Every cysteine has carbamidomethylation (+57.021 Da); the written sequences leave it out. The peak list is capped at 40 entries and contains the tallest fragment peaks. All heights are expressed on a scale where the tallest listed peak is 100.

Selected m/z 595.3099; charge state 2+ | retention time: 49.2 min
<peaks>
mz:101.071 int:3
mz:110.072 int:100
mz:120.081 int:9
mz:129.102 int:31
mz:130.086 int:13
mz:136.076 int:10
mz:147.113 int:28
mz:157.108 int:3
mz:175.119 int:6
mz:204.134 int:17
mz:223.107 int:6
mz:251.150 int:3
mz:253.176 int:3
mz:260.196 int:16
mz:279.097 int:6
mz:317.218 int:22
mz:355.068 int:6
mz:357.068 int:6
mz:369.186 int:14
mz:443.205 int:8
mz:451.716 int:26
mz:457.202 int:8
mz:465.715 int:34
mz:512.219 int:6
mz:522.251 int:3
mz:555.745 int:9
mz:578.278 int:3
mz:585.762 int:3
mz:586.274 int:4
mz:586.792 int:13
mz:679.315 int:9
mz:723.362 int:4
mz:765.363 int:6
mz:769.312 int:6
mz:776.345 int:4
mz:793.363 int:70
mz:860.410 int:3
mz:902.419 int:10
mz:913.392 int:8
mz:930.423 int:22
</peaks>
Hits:
#1 RPDYFNHIK (0.99)
Calculated mass: 1188.6040 Da; Error: +1.1 ppm; Bond coverage: 5 of 8; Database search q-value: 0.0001
Peaks accounted for: 110.072: imm. H; 120.081: imm. F; 129.102: y1-H2O; 130.086: y1-NH3; 136.076: imm. Y; 147.113: y1; 251.150: int(HI); 260.196: y2; 279.097: int(DY); 369.186: b3; 457.202: b7-NH3++; 465.715: b7++; 522.251: b8++; 586.792: precursor-NH3++; 679.315: b5; 765.363: a6; 776.345: b6-NH3; 793.363: b6; 902.419: a7; 913.392: b7-NH3; 930.423: b7

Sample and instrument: Enzyme used for proteolysis: trypsin. Acquired on Q Exactive.